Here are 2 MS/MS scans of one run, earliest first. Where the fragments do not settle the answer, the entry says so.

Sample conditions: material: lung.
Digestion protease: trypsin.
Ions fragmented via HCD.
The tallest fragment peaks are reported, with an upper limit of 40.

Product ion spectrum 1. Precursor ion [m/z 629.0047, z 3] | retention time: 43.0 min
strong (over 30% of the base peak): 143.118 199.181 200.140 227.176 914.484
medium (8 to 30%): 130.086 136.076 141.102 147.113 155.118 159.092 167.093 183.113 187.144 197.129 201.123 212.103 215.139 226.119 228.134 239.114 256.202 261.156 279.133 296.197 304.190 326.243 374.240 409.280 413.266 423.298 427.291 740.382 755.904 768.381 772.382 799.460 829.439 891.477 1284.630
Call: NLFNNQLLRPDADLNK
Certainty: probable
Matched intensity: 32%; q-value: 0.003; Precursor neutral mass: 1883.992 Da
Marked peaks:
m/z 200.140: a2
m/z 261.156: y2
m/z 829.439: y14++
m/z 147.113: y1
m/z 228.134: b2
m/z 755.904: y13++
m/z 130.086: y1-NH3
m/z 374.240: y3
m/z 772.382: y7

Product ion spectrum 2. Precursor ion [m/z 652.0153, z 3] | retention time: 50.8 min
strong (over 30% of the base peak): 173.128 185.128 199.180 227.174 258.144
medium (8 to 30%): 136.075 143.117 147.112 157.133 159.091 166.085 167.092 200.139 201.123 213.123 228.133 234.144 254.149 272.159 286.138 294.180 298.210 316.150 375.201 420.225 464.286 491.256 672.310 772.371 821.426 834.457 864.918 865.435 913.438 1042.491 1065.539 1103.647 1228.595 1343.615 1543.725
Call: LIALSIDSVEDH(cam)LAWSK
Certainty: possible
Other contenders: LIALSIDSVED(cam)HLAWSK, unlikely
The doubt is over which residue is modified.
Precursor neutral mass: 1953.024 Da
Marked peaks for the leading candidate:
m/z 199.180: a2
m/z 227.174: b2
m/z 173.128: int LS-CO
m/z 185.128: int IA
m/z 1343.615: y11
m/z 201.123: int LS
m/z 298.210: b3
m/z 157.133: int IA-CO
m/z 234.144: y2
m/z 147.112: y1
m/z 772.371: y13++
m/z 272.159: int ALS
m/z 672.310: y11++
m/z 1042.491: y8
m/z 159.091: imm W
m/z 420.225: y3
m/z 254.149: int ALS-H2O
m/z 1228.595: y10
m/z 316.150: int SID
m/z 491.256: y4
m/z 913.438: y7
m/z 1543.725: y13